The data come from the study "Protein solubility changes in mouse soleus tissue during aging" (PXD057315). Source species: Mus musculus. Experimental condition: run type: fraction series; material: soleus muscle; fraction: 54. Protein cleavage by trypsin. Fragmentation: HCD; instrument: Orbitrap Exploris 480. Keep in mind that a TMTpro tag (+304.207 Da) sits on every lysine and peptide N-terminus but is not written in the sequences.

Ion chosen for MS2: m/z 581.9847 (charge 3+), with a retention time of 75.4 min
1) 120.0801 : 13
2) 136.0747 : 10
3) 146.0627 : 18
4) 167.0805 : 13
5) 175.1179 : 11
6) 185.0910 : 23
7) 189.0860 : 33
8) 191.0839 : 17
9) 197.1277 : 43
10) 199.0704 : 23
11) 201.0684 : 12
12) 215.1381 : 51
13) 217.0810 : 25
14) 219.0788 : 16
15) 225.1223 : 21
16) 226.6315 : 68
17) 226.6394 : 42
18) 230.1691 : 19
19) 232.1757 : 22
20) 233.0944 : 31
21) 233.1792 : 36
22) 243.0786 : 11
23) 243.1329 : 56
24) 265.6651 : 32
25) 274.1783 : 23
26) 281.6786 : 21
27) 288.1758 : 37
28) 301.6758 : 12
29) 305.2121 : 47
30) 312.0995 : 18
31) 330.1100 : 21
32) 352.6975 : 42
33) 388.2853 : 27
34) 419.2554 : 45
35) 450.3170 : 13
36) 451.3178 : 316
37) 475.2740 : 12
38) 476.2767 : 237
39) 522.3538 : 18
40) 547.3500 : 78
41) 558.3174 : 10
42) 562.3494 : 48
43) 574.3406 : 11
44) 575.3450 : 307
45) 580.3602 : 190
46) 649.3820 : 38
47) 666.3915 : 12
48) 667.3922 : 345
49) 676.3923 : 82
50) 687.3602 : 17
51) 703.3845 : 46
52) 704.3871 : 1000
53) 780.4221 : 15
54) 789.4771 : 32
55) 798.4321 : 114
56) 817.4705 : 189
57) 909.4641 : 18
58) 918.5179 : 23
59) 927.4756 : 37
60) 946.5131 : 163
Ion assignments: 451.3178 [y(1)] | 580.3602 [y(2)] | 667.3922 [y(3)] | 798.4321 [y(4)] | 927.4756 [y(5)] | 419.2554 [b(1)] | 476.2767 [b(2)] | 575.3450 [b(3)] | 704.3871 [b(4)] | 817.4705 [b(5)] | 946.5131 [b(6)] | 562.3494 [y(2)-H2O] | 281.6786 [y(2)-H2O(2+)] | 649.3820 [y(3)-H2O] | 780.4221 [y(4)-H2O] | 909.4641 [y(5)-H2O] | 558.3174 [b(3)-NH3] | 687.3602 [b(4)-NH3] | 547.3500 [a(3)] | 676.3923 [a(4)] | 789.4771 [a(5)] | 918.5179 [a(6)] | 189.0860 [int(SE-CO)] | 191.0839 [int(MS-CO)] | 199.0704 [int(SE-H2O)] | 201.0684 [int(MS-H2O)] | 215.1381 [int(EI-CO)] | 217.0810 [int(SE)] | 219.0788 [int(MS)] | 225.1223 [int(EI-H2O)] | 243.1329 [int(EI)] | 305.2121 [intact tag]
Assignment: NGVEIEMSEK
Reliability: near certain
Elemental formula: C62[13C]14H128N14[15N]4O25S; Monoisotopic mass: 1742.9370 Da; Backbone bonds with an ion: 9 of 9; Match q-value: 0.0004; From protein: Titin (Ttn, A2ASS6); Species: Mus musculus